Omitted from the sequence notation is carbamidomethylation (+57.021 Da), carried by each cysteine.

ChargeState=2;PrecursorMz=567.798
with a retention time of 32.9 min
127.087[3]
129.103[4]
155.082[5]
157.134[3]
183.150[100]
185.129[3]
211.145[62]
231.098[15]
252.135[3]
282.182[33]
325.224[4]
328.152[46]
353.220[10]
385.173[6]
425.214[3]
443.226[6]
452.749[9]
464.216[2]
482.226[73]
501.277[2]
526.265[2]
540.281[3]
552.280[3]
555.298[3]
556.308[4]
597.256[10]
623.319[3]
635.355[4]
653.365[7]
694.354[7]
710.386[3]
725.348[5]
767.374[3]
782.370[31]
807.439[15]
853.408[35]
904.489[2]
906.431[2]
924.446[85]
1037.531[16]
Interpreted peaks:
y2 +PD 231.098
y3 +P 328.152
y4 +G 385.173
y5 +P 482.226
y6 +D 597.256
y7 +K 725.348
y8 +G 782.370
y9 +A 853.408
y10 +A 924.446
y11 +L 1037.531
b2 +PL 211.145
b3 +A 282.182
b4 +A 353.220
b7 +GKD 653.365
b9 +PG 807.439
b10 +P 904.489
b10^2 452.749
b11^2 +P 501.277
y5-18 464.216
y10-18 906.431
b7-18 635.355
a2 183.150
a4 325.224
int. PG-28 127.087
int. PG 155.082
int. LA-28 157.134
int. LA 185.129
int. PGP 252.135
Plausible peptides:
1) PLAAGKDPGPPD [firm, 99%]
Modified residues: none | Theoretical neutral mass: 1133.5717 Da | Explained intensity: 93% | Bonds covered: 11 of 11 | Organism: Homo sapiens | Residues whose order the peaks leave open: none

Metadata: Taxonomy: Homo sapiens. Peptides were fragmented with HCD.